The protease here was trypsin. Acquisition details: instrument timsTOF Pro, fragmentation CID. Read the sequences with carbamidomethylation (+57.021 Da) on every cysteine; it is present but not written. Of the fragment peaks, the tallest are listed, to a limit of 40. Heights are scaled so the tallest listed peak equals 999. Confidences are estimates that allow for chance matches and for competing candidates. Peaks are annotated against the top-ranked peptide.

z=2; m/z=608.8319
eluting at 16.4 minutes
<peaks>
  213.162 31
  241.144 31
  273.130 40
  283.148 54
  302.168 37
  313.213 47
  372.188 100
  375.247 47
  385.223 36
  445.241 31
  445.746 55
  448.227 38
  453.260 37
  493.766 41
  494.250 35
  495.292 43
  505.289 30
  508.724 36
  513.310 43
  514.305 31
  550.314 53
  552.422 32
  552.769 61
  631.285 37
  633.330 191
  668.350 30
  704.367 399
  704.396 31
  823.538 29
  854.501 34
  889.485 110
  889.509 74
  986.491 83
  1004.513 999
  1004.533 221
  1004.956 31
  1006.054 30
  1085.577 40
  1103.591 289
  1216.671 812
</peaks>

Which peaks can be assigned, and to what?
[(1004.513, "y9"), (1216.671, "precursor"), (704.367, "y6"), (1103.591, "y10"), (633.330, "y5"), (889.485, "y8"), (513.310, "b5"), (1085.577, "y10-H2O"), (494.250, "y9-NH3++"), (213.162, "b2")]

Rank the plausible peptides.
#1 IVDGKAEESLR: 0.99